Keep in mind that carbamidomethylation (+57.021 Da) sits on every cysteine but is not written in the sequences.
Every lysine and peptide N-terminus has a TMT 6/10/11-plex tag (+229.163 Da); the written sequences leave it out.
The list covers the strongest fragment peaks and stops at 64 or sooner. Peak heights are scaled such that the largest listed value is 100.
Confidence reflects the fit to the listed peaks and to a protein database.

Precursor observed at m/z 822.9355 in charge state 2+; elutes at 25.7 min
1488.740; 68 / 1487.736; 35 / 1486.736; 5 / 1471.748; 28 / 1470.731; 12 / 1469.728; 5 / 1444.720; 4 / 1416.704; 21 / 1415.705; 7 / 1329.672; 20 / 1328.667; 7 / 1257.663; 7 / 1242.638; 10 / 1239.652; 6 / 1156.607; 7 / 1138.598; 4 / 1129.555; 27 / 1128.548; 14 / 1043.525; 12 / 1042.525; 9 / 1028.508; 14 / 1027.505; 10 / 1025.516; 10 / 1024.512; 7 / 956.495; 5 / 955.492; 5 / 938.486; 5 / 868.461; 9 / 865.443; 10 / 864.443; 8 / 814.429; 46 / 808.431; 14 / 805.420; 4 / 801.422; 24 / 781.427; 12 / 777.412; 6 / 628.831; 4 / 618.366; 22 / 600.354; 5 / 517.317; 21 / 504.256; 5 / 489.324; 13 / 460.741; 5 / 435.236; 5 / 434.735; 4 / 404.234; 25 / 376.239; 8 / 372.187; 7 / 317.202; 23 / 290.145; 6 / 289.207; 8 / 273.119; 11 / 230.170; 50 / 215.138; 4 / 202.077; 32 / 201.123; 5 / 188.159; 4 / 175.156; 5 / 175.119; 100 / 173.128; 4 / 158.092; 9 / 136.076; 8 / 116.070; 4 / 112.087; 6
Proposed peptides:
#1 SSITYSSSLTVDR (confident)
PTMs: only the fixed ones
Chemical formula: C67[13C]4H118N17[15N]O26
Mass error: -0.3 ppm
Share of listed intensity explained: 53%
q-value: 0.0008
Measured neutral mass: 1643.856 Da
Fragment ions: imm R-NH3 at 112.09; imm Y at 136.08; y1-NH3 at 158.09; int. SI-CO at 173.13; y1 at 175.12; int. SI at 201.12; int. IT at 215.14; whole tag at 230.17; y2-NH3 at 273.12; a1 at 289.21; y2 at 290.15; b1 at 317.20; y3-NH3 at 372.19; a2 at 376.24; b2 at 404.23; a3 at 489.32; b3 at 517.32; b4-H2O at 600.35; b4 at 618.37; y7 at 777.41; b5 at 781.43; prec-NH3 2+ at 814.43; y8 at 864.44; b6 at 868.46; b7 at 955.49; b7 iso1 at 956.50; b8-H2O at 1024.51; y9 at 1027.51; b8 at 1042.53; y10 at 1128.55; y12 at 1328.67

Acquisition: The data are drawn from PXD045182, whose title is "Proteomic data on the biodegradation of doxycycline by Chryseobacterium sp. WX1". Origin (species): Chryseobacterium sp. P567. Recorded for this sample: strain: WX1; material: cells; time: 24 h; medium: doxycycline degradation medium. Protein digestion was performed with trypsin. The mass spectrometer used was Orbitrap Exploris 480, with HCD as the fragmentation method.